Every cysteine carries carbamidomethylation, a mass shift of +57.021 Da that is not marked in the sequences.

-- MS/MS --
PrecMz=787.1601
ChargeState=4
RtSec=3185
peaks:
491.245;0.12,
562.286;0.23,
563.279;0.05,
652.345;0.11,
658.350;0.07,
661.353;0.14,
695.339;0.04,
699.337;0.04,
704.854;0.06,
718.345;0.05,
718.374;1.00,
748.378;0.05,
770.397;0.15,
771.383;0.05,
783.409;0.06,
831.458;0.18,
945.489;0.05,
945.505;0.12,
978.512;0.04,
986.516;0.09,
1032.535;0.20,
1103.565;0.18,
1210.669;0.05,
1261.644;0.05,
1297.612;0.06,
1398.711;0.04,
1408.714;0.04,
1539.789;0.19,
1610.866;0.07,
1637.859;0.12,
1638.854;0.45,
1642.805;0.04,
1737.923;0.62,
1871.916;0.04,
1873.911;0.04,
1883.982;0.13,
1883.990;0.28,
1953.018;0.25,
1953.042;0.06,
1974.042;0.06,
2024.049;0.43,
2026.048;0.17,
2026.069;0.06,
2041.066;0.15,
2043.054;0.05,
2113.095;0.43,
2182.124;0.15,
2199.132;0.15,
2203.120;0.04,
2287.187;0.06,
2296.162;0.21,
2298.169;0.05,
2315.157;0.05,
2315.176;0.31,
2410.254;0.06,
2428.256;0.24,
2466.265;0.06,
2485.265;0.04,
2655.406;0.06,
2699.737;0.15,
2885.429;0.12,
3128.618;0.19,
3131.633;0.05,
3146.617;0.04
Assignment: IKPSTVHSAFQ[Deamidated]IDNVVFSAASNLGVADQTK
Confidence: 0.45
Could also be: IKPSTVHSAFQIDN[Deamidated]VVFSAASNLGVADQTK, 0.35; other, 0.20
Neutral mass: 3144.611 Da
Explained peaks for the first candidate: 491.245: y4, 562.286: y5, 661.353: y6, 704.854: y14 2+, 718.374: y7, 770.397: b14 2+, 831.458: y8, 945.505: y9, 986.516: b18 2+, 1032.535: y10, 1103.565: y11, 1261.644: y13, 1408.714: y14, 1539.789: b14, 1610.866: a15, 1638.854: b15, 1737.923: b16, 2026.048: b19-NH3, 2043.054: b19, 2287.187: a22, 2296.162: y22, 2298.169: b22-NH3, 2315.176: b22, 2410.254: b23-H2O, 2428.256: b23, 2485.265: b24, 2655.406: b26

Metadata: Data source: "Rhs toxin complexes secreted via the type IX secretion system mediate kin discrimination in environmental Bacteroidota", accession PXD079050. Sample from Chryseobacterium nematophagum. Conditions of this sample: material: culture supernatant (secreted proteins); genotype: wild type; time: overnight culture; extract: TCA precipitation. enzyme=trypsin. Acquired on timsTOF HT.